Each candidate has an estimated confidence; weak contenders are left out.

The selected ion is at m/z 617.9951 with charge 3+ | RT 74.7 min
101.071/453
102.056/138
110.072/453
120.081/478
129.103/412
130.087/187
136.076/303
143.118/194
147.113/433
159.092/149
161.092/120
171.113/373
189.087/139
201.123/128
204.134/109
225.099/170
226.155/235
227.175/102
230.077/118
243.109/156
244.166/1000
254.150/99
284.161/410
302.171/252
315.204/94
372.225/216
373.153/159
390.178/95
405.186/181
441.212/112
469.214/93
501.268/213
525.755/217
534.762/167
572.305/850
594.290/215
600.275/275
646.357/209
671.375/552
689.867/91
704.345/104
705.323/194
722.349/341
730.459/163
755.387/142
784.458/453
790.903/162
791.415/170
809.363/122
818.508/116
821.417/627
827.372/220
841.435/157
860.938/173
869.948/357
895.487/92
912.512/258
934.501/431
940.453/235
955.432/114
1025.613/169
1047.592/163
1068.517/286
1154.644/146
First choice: LGTAMSHEIQLVAEGAPK, probability 99%
PTMs: none
Formula: C80H134N22O26S
Theoretical neutral mass: 1850.9560 Da
Mass error: +4.0 ppm
Precursor neutral mass: 1850.963 Da
Ions assigned:
mz,ion
101.07,imm Q
102.06,imm E
110.07,imm H
129.10,y1-18
130.09,y1-17
143.12,a2
147.11,y1
171.11,b2
225.10,internal SH
226.16,y2-18
244.17,y2
254.15,b3-18
315.20,y3
372.23,y4
405.19,b8-18^2
501.27,y5
525.76,b10-18^2
534.76,b10^2
572.31,y6
646.36,y12^2
671.38,y7
689.87,y13^2
755.39,y14^2
784.46,y8
790.90,y15^2
809.36,b8-18
827.37,b8
841.44,y16^2
860.94,y17-18^2
869.95,y17^2
895.49,y9-17
912.51,y9
940.45,b9
1025.61,y10
1068.52,b10
1154.64,y11

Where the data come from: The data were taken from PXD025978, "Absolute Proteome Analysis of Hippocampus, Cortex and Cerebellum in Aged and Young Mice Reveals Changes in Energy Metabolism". organism=Mus musculus. The proteins underwent trypsin digestion. The peptide ions were fragmented by HCD; the mass spectrometer was Q Exactive HF.